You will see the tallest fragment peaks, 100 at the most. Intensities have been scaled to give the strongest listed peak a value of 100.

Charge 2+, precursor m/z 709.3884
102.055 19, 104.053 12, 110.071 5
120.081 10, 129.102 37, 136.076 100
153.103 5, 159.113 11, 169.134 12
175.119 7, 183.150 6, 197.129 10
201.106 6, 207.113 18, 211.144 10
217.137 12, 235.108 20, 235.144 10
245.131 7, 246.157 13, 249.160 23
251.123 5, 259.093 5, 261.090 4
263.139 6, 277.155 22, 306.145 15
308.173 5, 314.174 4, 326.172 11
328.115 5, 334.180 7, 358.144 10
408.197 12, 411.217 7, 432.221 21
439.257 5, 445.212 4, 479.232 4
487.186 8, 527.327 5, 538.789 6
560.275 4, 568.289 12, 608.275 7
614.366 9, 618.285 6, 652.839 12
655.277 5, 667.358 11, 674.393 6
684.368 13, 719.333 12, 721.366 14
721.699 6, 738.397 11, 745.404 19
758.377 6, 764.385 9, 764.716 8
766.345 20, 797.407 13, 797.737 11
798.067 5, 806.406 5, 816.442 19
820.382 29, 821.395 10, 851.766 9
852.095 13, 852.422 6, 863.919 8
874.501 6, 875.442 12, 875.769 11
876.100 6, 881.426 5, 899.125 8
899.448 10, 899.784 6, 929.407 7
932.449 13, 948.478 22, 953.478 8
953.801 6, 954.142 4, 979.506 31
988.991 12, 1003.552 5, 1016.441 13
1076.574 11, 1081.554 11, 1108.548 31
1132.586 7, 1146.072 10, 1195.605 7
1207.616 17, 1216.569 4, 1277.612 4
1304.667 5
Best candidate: IPVEYAMSALAPR 0.45; or LPVEYAMSALAPR 0.45
Explained peaks for the leading candidate: 102.055 -> imm(E) | 104.053 -> imm(M) | 136.076 -> imm(Y) | 175.119 -> y1 | 183.150 -> a2 | 211.144 -> b2 | 326.172 -> internal-PVE | 439.257 -> b4 | 527.327 -> y5 | 560.275 -> internal-PVEYA | 614.366 -> y6 | 652.839 -> y12 2+ | 745.404 -> y7 | 816.442 -> y8 | 979.506 -> y9 | 1108.548 -> y10 | 1207.616 -> y11 | 1304.667 -> y12

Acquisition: Species listed for the study: Nitratidesulfovibrio vulgaris str. Hildenborough and Methanococcus maripaludis S2. Experimental condition: treatment: monoculture; material: whole cells; medium: CCMA medium, anaerobic, 37 °C; time: stationary phase. The proteins underwent trypsin digestion. Mass spectrometer: Orbitrap Exploris 480. Fragmentation method: HCD.